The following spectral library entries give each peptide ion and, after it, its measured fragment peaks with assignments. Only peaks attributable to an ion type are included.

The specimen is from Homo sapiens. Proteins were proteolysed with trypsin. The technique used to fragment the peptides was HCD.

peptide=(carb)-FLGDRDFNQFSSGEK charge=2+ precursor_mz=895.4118
1. [120.081,68.6] (immonium F)
2. [129.102,100.0] (y(1)-H2O)
3. [130.086,39.4] (y(1)-NH3)
4. [147.113,90.6] (y(1))
5. [163.087,53.0] (a(1))
6. [191.081,51.3] (b(1))
7. [258.145,37.1] (y(2)-H2O)
8. [276.155,25.3] (y(2))
9. [304.166,14.2] (b(2))
10. [333.177,69.1] (y(3))
11. [402.200,13.9] (y(4)-H2O)
12. [420.209,94.9] (y(4))
13. [507.240,95.4] (y(5))
14. [654.309,35.4] (y(6))
15. [657.808,41.1] (y(11)²⁺)
16. [747.342,30.4] (b(6))
17. [1283.589,17.4] (b(10))
Confidence: high, 99%

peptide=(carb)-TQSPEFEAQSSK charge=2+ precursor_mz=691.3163
1. [101.071,21.2] (immonium Q)
2. [145.061,5.1] (b(1))
3. [185.091,8.3] (int SP)
4. [216.097,13.2] (int QS)
5. [255.108,45.6] (b(2)-H2O)
6. [273.119,22.2] (b(2))
7. [321.176,7.6] (y(3))
8. [332.155,10.7] (a(3))
9. [360.151,18.8] (b(3))
10. [511.742,34.4] (y(9)²⁺)
11. [520.269,14.9] (y(5))
12. [546.252,12.0] (y(10)-H2O²⁺)
13. [555.257,8.8] (y(10)²⁺)
14. [610.284,16.2] (y(11)-H2O²⁺)
15. [649.316,8.6] (y(6))
16. [796.376,16.1] (y(7))
17. [925.418,9.8] (y(8))
18. [1022.477,100.0] (y(9))
19. [1109.514,45.7] (y(10))
Confidence: high, 99%

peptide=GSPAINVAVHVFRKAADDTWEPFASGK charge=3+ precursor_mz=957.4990
1. [169.097,18.1] (int PA)
2. [224.104,11.3] (b(3)-H2O)
3. [242.113,10.6] (b(3))
4. [285.156,8.4] (a(4))
5. [291.166,10.8] (y(3))
6. [313.151,39.0] (b(4))
7. [362.200,7.8] (y(4))
8. [396.224,8.8] (int PAIN)
9. [426.235,22.8] (b(5))
10. [495.293,8.6] (int PAINV)
11. [606.322,31.8] (y(6))
12. [639.352,8.3] (b(7))
13. [909.470,100.0] (y(25)³⁺)
14. [951.480,10.7] (precursor-H2O³⁺)
15. [951.819,22.3] (precursor-NH3³⁺)
16. [962.973,9.0] (y(17)²⁺)
17. [1022.486,10.3] (y(9))
18. [1031.505,20.7] (y(18)²⁺)
19. [1081.036,18.4] (y(19)²⁺)
20. [1116.560,40.1] (y(20)²⁺)
21. [1117.063,65.7] (y(20)²⁺ 13C)
22. [1133.073,11.8] (b(21)²⁺)
23. [1166.098,13.9] (y(21)²⁺)
24. [1223.113,60.9] (y(22)²⁺)
25. [1279.653,23.9] (y(23)²⁺)
26. [1315.174,8.7] (y(24)²⁺)
27. [1315.667,19.4] (y(24)²⁺ 13C)
28. [1363.708,8.4] (y(25)²⁺)
Confidence: fairly high, 90%